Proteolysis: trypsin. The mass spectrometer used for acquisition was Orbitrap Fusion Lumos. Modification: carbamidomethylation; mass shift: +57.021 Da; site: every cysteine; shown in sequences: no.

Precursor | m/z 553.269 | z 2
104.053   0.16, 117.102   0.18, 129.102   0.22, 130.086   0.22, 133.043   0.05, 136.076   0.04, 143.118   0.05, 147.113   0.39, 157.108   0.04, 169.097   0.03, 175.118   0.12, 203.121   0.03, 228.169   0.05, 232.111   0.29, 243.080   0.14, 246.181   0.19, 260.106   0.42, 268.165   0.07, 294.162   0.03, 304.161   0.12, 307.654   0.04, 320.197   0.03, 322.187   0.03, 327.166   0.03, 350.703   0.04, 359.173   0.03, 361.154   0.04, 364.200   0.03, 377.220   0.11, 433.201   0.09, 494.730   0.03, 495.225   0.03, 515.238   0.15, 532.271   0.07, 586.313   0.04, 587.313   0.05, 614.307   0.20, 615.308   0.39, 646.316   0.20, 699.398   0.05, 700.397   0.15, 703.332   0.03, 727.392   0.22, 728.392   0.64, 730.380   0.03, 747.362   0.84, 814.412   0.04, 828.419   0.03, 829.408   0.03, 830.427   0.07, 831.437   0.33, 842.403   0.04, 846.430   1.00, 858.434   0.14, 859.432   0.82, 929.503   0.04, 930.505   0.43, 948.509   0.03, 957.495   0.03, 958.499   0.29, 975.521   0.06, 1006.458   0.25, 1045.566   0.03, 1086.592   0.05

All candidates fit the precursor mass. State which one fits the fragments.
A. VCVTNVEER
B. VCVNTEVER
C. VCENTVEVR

VCVTNVEER, option A. b and y ion matches: 10 for A, 8 for B and 4 for C.

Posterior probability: 99%
What each peak is: 175.118 (y_1), 304.161 (y_2), 433.201 (y_3), 532.271 (y_4), 646.316 (y_5), 747.362 (y_6), 846.430 (y_7), 1006.458 (y_8), 260.106 (b_2), 359.173 (b_3), 157.108 (y_1-H2O), 828.419 (y_7-H2O), 829.408 (y_7-NH3), 494.730 (y_8-H2O^2), 495.225 (y_8-NH3^2), 232.111 (a_2), 361.154 (int(CVT)), 133.043 (imm. C(cam))